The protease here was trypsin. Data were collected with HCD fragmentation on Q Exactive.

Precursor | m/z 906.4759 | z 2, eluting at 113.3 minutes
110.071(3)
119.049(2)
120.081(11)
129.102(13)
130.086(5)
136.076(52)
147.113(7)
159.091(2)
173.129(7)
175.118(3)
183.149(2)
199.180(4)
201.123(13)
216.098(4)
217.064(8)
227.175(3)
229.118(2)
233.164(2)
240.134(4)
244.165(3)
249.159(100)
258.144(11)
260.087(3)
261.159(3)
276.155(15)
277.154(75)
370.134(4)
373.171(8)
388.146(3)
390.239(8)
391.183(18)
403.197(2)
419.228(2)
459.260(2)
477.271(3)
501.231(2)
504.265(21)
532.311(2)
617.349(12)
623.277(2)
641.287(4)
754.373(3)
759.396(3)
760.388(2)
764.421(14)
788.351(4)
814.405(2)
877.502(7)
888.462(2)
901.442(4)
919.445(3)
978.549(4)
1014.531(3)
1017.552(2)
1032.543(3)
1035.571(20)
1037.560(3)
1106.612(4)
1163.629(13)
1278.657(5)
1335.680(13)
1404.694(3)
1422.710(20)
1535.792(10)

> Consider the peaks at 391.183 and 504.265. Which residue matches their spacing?
The distance between the peaks is 113.082, which fits the residue mass of leucine or isoleucine (L/I), 113.084.

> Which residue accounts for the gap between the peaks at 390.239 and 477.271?
A difference of 87.032 is observed; it matches serine (S), residue mass 87.032.

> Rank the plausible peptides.
YILSGDGAGTLFIIDEK - 99%

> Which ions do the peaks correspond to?
F immonium = 120.081 | y1-H2O = 129.102 | y1-NH3 = 130.086 | Y immonium = 136.076 | y1 = 147.113 | internal-LS-CO = 173.129 | internal-IL-CO = 199.180 | internal-LS = 201.123 | internal-IL = 227.175 | internal-ID = 229.118 | internal-LF-CO = 233.164 | a2 = 249.159 | y2-H2O = 258.144 | internal-SGD = 260.087 | internal-LF = 261.159 | y2 = 276.155 | b2 = 277.154 | y3-H2O = 373.171 | b3 = 390.239 | y3 = 391.183 | internal-GTLF = 419.228 | b4-H2O = 459.260 | b4 = 477.271 | y4 = 504.265 | y5 = 617.349 | y15-H2O++ = 759.396 | y6 = 764.421 | y7 = 877.502 | y8 = 978.549 | y9-H2O = 1017.552 | y9 = 1035.571 | y10 = 1106.612 | y11 = 1163.629 | y12 = 1278.657 | y13 = 1335.680 | y14-H2O = 1404.694 | y14 = 1422.710 | y15 = 1535.792